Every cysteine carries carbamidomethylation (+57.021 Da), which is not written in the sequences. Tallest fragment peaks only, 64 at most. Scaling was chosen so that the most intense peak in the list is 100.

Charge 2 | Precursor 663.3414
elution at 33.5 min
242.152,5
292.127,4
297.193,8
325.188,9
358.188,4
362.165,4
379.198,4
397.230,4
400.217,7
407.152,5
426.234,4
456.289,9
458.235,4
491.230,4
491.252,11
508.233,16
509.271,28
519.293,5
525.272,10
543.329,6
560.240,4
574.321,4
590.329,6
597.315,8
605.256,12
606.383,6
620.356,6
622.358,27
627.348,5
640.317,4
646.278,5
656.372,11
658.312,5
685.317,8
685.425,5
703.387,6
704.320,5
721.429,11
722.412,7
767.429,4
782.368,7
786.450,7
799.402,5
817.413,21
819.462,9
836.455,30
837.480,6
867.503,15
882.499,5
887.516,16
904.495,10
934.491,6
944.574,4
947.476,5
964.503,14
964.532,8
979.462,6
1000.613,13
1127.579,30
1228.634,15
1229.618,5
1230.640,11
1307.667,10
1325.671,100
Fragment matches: 509.27 [y(4)] | 622.36 [y(5)] | 721.43 [y(6)] | 836.46 [y(7)] | 964.50 [y(8)] | 1127.58 [y(9)] | 1228.63 [y(10)] | 362.17 [b(3)] | 605.26 [b(5)] | 704.32 [b(6)] | 817.41 [b(7)] | 947.48 [y(8)-NH3] | 799.40 [b(7)-H2O] | 1325.67 [p] | 491.25 [internal DVLY]
Peptide call: PTYQDVLYQAK (prob. 99%)
Calculated mass: 1324.6663 Da | Cleavages seen: 7 of 10 | Precursor neutral mass: 1324.668 Da | Cleavage: one end was not made by the enzyme

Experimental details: The sample was taken from Mus musculus. Proteins interacting with YBX1 were immunoprecipitated from total lysate of mouse bone marrow myeloma cells using a YBX1 antibody and identified by mass spectrometry. Recorded for this sample: material: bone marrow myeloma cells; treatment: immunoprecipitation with anti-YBX1 antibody; extract: YBX1 immunoprecipitate, in-gel trypsin digest. Digestion protease: trypsin. Mass spectrometer Q Exactive HF, fragmentation CID.